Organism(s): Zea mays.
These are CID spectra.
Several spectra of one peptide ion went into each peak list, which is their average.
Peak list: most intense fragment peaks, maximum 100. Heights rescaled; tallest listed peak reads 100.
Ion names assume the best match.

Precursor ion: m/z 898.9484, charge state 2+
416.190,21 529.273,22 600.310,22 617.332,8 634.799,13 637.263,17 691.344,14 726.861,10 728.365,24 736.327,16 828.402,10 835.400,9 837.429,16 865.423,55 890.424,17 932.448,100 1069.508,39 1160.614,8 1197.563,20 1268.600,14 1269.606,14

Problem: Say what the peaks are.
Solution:
637.263  y5
736.327  y6 +V
835.400  y7 +V
932.448  y8 +P
1069.508  y9 +H
1197.563  y10 +Q
1268.600  y11 +A
634.799  y11++
691.344  y12++ +L
726.861  y13++ +A
416.190  b5
529.273  b6 +L
600.310  b7 +A
728.365  b8 +Q
865.423  b9 +H
1160.614  b12 +PVV
837.429  a9
890.424  prec-NH3++
1269.606  y11 isotope

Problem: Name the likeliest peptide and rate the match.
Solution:
1. AAAMALAQHPVVNSTC[+57.0215]R | firm

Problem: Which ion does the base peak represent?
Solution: For m/z 932.448, the assignment is y8: the last 8 residues (PVVNSTCR), charge 1+.

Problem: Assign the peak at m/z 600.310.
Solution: The peak at m/z 600.310 comes from b7, that is, the first 7 residues (AAAMALA), charge 1+.

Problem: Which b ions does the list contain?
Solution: b5, b6, b7, b8, b9 and b12.